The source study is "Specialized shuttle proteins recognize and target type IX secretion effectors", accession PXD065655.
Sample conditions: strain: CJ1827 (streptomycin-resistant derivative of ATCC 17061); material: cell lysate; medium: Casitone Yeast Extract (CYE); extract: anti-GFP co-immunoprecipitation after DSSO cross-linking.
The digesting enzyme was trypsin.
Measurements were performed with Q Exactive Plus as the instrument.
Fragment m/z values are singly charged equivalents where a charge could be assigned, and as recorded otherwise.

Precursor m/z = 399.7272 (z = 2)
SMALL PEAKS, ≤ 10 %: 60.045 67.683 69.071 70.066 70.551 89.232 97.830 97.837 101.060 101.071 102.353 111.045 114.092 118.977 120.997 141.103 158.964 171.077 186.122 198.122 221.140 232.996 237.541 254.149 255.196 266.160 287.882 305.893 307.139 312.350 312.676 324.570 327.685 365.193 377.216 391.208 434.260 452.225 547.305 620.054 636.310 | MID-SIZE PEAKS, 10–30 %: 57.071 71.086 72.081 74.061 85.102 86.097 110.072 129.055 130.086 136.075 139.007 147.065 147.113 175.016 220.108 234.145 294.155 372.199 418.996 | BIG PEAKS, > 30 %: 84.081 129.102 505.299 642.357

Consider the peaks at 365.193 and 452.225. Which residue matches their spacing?
The distance between the peaks is 87.032, which fits the residue mass of serine (S), 87.032.

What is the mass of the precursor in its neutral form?
Result 797.440 Da; calc: (m/z − 1.00728) × 2.

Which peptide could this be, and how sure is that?
(+57.02)-VHASISK
Est. probability: 0.90

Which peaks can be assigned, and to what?
imm(S)	60.045
imm(V)	72.081
imm(K-NH3)	84.081
imm(L/I)	86.097
imm(H)	110.072
a1	129.102
y1-NH3	130.086
y1	147.113
y2	234.145
a2	266.160
b2	294.155
y6-H2O++	312.676
b3	365.193
y4	434.260
b4	452.225
y5	505.299
y6	642.357